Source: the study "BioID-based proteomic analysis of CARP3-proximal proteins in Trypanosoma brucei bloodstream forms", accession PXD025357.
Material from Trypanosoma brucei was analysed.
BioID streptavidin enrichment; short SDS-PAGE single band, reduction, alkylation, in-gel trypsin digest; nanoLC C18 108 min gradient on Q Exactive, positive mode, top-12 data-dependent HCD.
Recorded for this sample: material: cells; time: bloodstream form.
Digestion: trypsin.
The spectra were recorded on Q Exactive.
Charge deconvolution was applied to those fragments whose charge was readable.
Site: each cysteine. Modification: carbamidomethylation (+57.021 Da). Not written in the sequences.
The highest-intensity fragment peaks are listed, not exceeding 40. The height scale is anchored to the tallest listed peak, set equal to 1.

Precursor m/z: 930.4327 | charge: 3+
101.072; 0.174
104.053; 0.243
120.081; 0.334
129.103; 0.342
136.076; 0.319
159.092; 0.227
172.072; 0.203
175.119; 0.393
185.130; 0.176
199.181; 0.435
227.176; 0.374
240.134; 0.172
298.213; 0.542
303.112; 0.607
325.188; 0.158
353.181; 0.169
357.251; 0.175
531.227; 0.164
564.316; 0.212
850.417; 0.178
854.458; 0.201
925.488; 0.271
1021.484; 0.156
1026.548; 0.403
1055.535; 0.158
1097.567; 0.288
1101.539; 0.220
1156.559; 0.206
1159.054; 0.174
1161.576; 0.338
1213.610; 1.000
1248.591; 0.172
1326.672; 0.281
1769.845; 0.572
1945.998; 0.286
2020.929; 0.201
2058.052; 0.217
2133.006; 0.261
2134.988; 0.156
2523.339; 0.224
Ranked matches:
1. GSLTSSGESVDPTWHFYFYEPNLR: 60%
Neutral mass: 2788.276 Da
Fragment annotation:
101.072; 0.174 "?"
104.053; 0.243 "?"
120.081; 0.334 "immonium F"
129.103; 0.342 "?"
136.076; 0.319 "immonium Y"
159.092; 0.227 "immonium W"
172.072; 0.203 "?"
175.119; 0.393 "y1+"
185.130; 0.176 "?"
199.181; 0.435 "?"
227.176; 0.374 "?"
240.134; 0.172 "b3-H2O+"
298.213; 0.542 "?"
303.112; 0.607 "?"
325.188; 0.158 "int PNL"
353.181; 0.169 "?"
357.251; 0.175 "?"
531.227; 0.164 "?"
564.316; 0.212 "?"
850.417; 0.178 "?"
854.458; 0.201 "?"
925.488; 0.271 "?"
1021.484; 0.156 "?"
1026.548; 0.403 "?"
1055.535; 0.158 "?"
1097.567; 0.288 "?"
1101.539; 0.220 "y8+"
1156.559; 0.206 "?"
1159.054; 0.174 "?"
1161.576; 0.338 "?"
1213.610; 1.000 "?"
1248.591; 0.172 "y9+"
1326.672; 0.281 "?"
1769.845; 0.572 "y13+"
1945.998; 0.286 "?"
2020.929; 0.201 "?"
2058.052; 0.217 "?"
2133.006; 0.261 "?"
2134.988; 0.156 "?"
2523.339; 0.224 "?"